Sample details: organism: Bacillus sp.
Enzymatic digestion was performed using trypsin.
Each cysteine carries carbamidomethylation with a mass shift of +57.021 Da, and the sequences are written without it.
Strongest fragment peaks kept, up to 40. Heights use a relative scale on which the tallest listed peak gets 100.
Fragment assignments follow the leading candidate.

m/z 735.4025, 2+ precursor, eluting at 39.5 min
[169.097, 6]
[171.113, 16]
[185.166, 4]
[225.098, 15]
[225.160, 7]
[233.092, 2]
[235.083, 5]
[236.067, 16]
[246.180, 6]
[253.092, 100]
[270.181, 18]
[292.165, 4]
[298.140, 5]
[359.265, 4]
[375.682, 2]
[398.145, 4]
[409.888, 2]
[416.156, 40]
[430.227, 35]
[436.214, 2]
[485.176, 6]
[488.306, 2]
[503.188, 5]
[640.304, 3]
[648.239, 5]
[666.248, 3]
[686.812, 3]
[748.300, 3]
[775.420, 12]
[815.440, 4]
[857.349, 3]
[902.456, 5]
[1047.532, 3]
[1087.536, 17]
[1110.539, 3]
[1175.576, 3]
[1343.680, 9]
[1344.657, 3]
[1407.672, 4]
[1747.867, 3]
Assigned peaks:
430.23 → y4+
902.46 → y9+
1087.54 → y11+
171.11 → b2+
270.18 → b3+
Top candidate: VAVIGQSGNLTPADK
Assignment confidence: 0.90
Mods: none
Elemental formula: C63H108N18O22
Error: +1.3 ppm
Share of listed intensity explained: 23%
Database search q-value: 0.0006
Precursor neutral mass: 1468.790 Da